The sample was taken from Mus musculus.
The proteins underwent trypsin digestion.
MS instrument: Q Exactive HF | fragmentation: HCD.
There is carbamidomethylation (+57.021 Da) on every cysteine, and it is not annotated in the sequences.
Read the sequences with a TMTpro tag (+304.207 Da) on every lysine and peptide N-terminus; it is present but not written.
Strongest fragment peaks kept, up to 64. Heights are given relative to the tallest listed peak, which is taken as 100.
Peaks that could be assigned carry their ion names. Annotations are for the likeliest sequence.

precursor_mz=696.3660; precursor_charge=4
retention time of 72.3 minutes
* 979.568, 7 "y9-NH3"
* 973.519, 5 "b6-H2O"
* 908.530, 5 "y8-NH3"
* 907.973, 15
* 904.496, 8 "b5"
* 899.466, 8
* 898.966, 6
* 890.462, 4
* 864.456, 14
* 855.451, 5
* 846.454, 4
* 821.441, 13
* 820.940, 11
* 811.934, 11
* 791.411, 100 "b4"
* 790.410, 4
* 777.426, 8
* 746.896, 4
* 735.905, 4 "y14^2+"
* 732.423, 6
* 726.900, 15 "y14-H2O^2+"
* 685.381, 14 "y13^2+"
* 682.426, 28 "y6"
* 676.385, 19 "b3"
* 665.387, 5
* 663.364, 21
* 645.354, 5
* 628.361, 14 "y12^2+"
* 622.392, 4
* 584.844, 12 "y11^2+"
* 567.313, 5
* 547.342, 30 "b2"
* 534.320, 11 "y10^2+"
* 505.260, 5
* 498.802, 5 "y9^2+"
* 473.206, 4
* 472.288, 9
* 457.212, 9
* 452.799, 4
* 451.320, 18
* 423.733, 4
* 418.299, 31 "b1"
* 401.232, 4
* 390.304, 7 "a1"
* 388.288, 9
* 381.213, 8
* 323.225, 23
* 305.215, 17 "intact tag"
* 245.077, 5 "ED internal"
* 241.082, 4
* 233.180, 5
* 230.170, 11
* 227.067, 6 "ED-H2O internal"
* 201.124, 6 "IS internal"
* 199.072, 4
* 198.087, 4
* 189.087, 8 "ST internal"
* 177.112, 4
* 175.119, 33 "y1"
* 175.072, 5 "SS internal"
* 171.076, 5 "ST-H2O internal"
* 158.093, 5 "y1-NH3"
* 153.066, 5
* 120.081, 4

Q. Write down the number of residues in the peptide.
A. Its length is 23 residues.

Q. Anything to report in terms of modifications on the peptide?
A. The answer is yes: oxidation on M9.

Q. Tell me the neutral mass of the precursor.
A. The m/z less the proton mass (1.00728), all multiplied by 4, is 2781.435 Da.

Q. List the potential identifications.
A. LEEDISSSM[Oxidation]TNSTAASRPPVTLR, high, 90%

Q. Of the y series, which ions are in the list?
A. y1, y6, y9, y10, y11, y12, y13 and y14.

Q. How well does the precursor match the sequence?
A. Theoretical m/z 696.3608; mass error +7.5 ppm.

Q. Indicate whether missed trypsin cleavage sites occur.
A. Missed sites: 0.

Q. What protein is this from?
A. Poly(rC)-binding protein 2 (Pcbp2, Q61990), residues 79 to 101.